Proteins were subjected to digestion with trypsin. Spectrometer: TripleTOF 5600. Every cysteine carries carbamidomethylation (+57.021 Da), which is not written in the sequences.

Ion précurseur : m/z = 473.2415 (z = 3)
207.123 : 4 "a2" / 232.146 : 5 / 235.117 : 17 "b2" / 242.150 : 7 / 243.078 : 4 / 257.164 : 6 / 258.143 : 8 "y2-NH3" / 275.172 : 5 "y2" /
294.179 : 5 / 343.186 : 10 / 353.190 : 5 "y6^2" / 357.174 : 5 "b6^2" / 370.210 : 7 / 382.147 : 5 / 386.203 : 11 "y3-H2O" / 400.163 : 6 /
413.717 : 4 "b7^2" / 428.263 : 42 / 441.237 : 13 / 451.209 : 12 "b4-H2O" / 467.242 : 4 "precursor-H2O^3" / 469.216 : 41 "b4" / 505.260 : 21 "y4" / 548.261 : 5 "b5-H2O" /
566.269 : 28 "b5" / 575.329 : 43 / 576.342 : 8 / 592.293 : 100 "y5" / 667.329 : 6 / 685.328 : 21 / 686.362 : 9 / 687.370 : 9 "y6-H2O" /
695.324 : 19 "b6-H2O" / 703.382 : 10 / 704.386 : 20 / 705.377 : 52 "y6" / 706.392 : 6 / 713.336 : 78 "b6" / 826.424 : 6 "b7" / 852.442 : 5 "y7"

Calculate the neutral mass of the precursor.
1416.703 Da, i.e. (m/z − 1.00728) × 3.

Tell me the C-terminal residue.
The residue is lysine (K).

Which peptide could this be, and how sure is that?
{"PHSFPFLSTEQK": 0.98}

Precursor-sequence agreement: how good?
m/z (calc) = 473.2419; error = -0.8 ppm.

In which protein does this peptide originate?
Fructose-bisphosphate aldolase (A0A8C7UW62), residues 46 to 57; the same sequence is also encoded elsewhere (other genes: 4).

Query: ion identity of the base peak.
The m/z 592.293 peak is y5, meaning the last 5 residues (STEQK), charge 1+.